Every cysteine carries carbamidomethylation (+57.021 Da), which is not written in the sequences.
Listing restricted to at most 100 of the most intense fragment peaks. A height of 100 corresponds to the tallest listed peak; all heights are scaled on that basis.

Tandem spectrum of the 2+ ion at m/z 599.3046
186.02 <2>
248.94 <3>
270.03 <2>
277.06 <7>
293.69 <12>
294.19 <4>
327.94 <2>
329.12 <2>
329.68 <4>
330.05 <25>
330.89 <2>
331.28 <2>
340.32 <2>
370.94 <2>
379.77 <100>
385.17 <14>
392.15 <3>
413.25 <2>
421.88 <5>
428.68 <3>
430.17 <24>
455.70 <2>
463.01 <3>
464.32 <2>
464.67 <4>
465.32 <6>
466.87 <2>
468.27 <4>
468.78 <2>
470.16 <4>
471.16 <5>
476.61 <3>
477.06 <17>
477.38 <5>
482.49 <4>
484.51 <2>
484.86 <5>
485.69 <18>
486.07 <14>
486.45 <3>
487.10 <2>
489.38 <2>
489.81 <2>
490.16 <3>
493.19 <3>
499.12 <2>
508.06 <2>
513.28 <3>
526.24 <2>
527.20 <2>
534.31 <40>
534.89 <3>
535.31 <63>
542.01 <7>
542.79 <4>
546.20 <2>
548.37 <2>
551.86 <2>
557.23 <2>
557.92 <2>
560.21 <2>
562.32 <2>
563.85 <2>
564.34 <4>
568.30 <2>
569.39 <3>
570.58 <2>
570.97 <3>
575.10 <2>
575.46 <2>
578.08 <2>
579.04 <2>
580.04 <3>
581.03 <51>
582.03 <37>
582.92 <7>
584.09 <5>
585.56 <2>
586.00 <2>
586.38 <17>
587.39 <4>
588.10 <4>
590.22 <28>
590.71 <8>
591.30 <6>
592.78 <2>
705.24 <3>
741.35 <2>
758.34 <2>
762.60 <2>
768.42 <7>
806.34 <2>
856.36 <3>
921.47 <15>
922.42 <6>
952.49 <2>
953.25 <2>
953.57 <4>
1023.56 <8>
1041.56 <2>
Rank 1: LNPDGDRPSAR, almost certain, 99%
PTMs: none
Calculated mass: 1196.5898 Da
Error: +4.0 ppm
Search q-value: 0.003
Measured neutral mass: 1196.595 Da
What each peak is:
- 293.69: y(5)++
- 379.77: y(7)++
- 385.17: b(7)++
- 413.25: y(4)-NH3
- 430.17: y(4)
- 477.06: b(9)++ or y(9)-H2O++
- 485.69: y(9)++
- 568.30: y(5)-H2O
- 569.39: y(5)-NH3
- 586.38: y(5)
- 587.39: y(5) 13C
- 590.22: precursor-H2O++
- 758.34: y(7)
- 768.42: b(7)
- 953.57: y(9)-NH3
- 1023.56: b(10)

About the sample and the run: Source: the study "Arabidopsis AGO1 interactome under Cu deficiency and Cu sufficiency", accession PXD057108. The origin of the sample is Arabidopsis thaliana. The sample: strain: Col-0; material: seedlings; time: 12 days growth; extract: Strep-Tactin affinity purification of TST-AGO1 complexes. The enzyme used for digestion was trypsin. Spectra were acquired by CID fragmentation; the instrument was Orbitrap Fusion. Fragment m/z values are accurate only to about 0.5.